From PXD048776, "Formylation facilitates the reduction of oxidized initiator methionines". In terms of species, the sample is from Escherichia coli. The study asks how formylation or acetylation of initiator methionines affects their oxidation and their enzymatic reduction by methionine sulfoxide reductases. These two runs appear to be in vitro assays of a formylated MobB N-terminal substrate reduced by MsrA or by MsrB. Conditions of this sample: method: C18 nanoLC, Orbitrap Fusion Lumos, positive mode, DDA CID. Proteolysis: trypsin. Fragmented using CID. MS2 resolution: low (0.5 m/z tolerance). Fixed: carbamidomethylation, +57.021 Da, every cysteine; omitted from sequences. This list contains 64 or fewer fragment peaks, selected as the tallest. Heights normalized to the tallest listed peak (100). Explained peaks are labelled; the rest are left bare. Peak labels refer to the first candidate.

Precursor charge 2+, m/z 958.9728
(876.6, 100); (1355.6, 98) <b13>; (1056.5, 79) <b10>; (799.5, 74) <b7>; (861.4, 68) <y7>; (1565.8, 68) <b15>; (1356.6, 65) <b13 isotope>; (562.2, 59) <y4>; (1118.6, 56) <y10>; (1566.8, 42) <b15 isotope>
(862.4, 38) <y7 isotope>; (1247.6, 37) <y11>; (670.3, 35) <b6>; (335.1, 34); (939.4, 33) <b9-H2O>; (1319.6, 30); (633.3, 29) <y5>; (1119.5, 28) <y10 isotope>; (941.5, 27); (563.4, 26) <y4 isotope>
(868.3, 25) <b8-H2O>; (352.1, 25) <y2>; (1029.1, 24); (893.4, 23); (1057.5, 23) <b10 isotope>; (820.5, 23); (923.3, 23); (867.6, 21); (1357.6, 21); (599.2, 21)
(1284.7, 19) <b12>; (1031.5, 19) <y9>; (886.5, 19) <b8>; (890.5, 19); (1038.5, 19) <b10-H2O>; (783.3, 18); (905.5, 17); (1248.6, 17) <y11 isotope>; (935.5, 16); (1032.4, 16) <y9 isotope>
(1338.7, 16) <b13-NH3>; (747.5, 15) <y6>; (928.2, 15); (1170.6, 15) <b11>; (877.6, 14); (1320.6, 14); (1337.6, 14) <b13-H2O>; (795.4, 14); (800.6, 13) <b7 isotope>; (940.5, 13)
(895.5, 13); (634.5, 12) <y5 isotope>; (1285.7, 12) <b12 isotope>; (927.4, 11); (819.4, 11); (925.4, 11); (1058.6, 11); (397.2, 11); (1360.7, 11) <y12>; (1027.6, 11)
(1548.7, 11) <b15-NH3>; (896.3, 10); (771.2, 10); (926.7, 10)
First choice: EVEQALESAVNNAPIWF
Confidence: near certain
Modifications: none
Chemical formula: C87H129N21O28
Explained intensity: 66%
Bonds covered: 9 of 16
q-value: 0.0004
Protein: Bifunctional protein PutA (putA, P09546)
Order not shown by the fragments: E1-A5, A9-V10, P14-I15, W16-F17